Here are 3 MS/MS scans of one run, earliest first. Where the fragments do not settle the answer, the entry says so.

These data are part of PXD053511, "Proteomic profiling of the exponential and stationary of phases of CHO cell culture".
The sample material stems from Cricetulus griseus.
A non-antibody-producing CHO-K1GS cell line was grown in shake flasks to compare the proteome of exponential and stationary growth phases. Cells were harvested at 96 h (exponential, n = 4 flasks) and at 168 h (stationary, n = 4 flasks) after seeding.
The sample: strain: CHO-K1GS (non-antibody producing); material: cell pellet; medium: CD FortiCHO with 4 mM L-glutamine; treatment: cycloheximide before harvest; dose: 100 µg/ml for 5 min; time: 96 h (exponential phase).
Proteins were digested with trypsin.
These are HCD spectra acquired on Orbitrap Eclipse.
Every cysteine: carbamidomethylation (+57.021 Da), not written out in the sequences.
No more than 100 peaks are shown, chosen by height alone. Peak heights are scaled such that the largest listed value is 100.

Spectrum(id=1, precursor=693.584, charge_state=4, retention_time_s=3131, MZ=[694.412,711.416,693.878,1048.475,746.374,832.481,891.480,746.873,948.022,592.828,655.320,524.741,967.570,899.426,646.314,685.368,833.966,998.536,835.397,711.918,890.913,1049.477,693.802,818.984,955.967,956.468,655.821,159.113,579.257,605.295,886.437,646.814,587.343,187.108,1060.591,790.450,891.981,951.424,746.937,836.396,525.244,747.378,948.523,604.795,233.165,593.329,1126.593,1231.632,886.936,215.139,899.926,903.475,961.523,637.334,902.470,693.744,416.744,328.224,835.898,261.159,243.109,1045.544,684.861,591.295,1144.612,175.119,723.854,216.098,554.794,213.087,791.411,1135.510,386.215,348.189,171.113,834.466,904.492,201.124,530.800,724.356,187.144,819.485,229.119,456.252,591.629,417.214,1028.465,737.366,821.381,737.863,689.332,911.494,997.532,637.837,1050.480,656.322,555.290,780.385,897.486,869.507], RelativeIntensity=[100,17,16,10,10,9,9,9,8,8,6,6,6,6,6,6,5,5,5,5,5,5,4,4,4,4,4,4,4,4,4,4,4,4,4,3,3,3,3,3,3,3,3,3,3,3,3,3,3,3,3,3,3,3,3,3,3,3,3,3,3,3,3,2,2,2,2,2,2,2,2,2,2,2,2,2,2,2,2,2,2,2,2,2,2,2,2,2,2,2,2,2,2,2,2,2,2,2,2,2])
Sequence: unidentified

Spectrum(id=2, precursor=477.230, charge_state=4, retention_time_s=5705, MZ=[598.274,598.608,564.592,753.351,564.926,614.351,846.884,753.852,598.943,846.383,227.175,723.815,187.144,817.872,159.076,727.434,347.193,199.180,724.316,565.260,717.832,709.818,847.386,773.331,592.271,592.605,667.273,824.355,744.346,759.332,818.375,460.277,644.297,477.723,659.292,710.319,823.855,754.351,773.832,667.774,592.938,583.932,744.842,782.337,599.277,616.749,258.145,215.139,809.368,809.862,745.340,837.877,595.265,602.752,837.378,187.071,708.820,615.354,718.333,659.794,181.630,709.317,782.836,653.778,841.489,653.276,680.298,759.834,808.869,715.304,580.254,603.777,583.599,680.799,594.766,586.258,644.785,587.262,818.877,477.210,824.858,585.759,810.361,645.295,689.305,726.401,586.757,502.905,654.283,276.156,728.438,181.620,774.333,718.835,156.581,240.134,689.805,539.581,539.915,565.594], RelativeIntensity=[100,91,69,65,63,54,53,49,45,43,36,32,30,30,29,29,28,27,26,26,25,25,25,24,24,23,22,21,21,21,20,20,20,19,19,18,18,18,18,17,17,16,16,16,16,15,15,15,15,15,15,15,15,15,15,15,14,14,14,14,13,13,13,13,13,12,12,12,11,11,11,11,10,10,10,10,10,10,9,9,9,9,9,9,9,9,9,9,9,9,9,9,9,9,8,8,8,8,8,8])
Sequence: ITGEAFVQFASQELAEK + a calcium ion in place of two protons (+37.947 Da) (site open), 90%
Labelled peaks: 276.16 y2 | 347.19 y3 | 460.28 y4 | 594.77 y10++ | 644.30 y11++ | 717.83 y12++ | 753.35 y13++ | 817.87 y14++ | 846.38 y15++ | 215.14 b2 | 258.15 y2-H2O | 585.76 y10-H2O++ | 744.35 y13-H2O++ | 808.87 y14-H2O++ | 837.38 y15-H2O++ | 187.14 a2 | 586.26 y10-H2O++ isotope | 586.76 y10-H2O++ 2nd isotope | 587.26 y10-H2O++ 3rd isotope | 595.27 y10++ isotope | 718.33 y12++ isotope | 718.84 y12++ 2nd isotope | 744.84 y13-H2O++ isotope | 745.34 y13-H2O++ 2nd isotope | 753.85 y13++ isotope | 754.35 y13++ 2nd isotope | 809.37 y14-H2O++ isotope | 809.86 y14-H2O++ 2nd isotope | 810.36 y14-H2O++ 3rd isotope | 818.38 y14++ isotope | 818.88 y14++ 2nd isotope | 837.88 y15-H2O++ isotope | 846.88 y15++ isotope | 847.39 y15++ 2nd isotope

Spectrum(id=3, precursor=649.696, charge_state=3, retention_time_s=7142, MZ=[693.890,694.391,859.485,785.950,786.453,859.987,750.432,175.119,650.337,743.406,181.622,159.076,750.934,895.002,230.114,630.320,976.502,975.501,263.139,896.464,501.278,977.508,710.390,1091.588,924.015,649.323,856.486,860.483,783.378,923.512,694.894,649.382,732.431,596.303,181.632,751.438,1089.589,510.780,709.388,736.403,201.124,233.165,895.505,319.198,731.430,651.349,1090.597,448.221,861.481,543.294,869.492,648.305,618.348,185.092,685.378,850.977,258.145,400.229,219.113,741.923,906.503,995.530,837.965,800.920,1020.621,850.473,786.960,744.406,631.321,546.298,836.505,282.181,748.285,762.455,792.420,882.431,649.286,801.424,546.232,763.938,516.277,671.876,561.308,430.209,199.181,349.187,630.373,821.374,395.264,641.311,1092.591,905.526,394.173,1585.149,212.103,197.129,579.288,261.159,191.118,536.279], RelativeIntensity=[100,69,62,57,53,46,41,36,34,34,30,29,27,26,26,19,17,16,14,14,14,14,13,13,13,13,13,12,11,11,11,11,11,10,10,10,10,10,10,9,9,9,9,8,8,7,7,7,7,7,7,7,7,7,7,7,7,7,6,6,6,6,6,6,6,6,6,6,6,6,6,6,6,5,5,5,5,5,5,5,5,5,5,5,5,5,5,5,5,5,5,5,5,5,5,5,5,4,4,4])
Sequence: not identified